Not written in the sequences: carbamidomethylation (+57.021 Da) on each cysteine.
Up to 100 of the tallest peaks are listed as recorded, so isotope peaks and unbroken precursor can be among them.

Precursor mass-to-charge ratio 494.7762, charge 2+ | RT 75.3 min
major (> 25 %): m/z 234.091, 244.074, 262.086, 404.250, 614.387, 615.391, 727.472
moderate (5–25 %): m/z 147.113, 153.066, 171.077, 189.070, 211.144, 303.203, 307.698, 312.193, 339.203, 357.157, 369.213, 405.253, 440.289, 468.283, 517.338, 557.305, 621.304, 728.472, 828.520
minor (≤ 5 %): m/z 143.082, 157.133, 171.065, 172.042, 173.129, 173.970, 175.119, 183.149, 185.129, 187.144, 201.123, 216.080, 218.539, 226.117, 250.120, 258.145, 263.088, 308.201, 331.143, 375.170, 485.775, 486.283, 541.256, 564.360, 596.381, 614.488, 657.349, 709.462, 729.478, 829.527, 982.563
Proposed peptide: CTLPLTGVK
Match confidence: very strong
Elemental formula: C43H77N11O13S
Cleavages seen: 7 of 8
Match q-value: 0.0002
Measured neutral mass: 987.538 Da
Order not fixed by the main ion series: G7-V8
Interpreted peaks:
147.11  y1
303.20  y3
404.25  y4
517.34  y5
614.39  y6
307.70  y6^2+
727.47  y7
828.52  y8
262.09  b2
375.17  b3
596.38  y6-H2O
709.46  y7-H2O
244.07  b2-H2O
357.16  b3-H2O
234.09  a2
485.78  precursor-H2O^2+
183.15  internal LP-CO
211.14  internal LP
258.15  internal TGV
312.19  internal TLP
369.21  internal PLTG
468.28  internal PLTGV
263.09  b2 iso1
308.20  y6^2+ iso1
405.25  y4 iso1
615.39  y6 iso1
728.47  y7 iso1
729.48  y7 iso2
829.53  y8 iso1

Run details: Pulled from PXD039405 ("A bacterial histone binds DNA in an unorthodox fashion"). Sample conditions: organism: Bdellovibrio bacteriovorus; material: cells; extract: whole cell extract; method: Q Exactive, HCD, 120 min gradient. Protein digestion was performed with trypsin. Acquired with HCD fragmentation.